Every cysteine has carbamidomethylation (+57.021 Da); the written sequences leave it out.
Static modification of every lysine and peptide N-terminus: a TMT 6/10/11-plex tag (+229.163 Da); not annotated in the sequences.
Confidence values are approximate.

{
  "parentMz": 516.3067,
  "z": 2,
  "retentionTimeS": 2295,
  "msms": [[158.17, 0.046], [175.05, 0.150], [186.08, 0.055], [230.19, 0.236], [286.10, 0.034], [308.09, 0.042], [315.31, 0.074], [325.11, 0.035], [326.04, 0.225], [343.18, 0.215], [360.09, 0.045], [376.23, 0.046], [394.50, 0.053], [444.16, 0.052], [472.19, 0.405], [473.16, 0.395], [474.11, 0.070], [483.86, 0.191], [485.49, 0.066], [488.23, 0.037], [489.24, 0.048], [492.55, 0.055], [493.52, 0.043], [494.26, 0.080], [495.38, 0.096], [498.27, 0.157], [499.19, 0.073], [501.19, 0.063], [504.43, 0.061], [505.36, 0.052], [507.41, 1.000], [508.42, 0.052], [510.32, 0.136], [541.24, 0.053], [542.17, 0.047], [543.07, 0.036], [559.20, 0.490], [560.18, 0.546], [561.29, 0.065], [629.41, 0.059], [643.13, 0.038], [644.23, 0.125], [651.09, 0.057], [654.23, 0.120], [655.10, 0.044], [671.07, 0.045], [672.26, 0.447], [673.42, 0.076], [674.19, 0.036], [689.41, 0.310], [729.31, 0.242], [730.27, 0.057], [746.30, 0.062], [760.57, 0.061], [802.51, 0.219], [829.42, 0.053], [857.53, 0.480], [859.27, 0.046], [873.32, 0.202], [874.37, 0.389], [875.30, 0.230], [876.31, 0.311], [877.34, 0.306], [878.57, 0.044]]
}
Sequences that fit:
#1 LESIGQR (firm)
Modifications: only the fixed ones; Mass error: +1.4 ppm; Bonds covered: 6 of 6; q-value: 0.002; Measured neutral mass: 1030.599 Da; Residues the ladder does not order: none
Ions assigned: parent-H2O 2+ 507.41; y(5) 560.18; b(3) 559.20; b(6) 857.53; b(4) 672.26; b(2) 472.19; y(4) 473.16; y(6) 689.41; b(5) 729.31; b(1) 343.18; y(1) 175.05; b(4)-H2O 654.23; b(4) M+1 673.42; y(4) M+1 474.11; y(5) M+1 561.29; b(5) M+1 730.27; a(6) 829.42; b(3)-H2O 541.24; a(2) 444.16; y(3) 360.09; b(4)-H2O M+1 655.10; y(2)-NH3 286.10

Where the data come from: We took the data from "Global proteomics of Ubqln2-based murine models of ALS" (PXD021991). The study covers Homo sapiens and Mus musculus. The sample: material: hippocampus; tmt channels: Ubqln2 knockout and wild type littermates mixed; method: TMT10-plex SPS-MS3, Orbitrap Fusion; fraction: 6. For digestion, trypsin was used. Fragmentation used: CID. The fragment scans are low resolution (about ±0.5 m/z).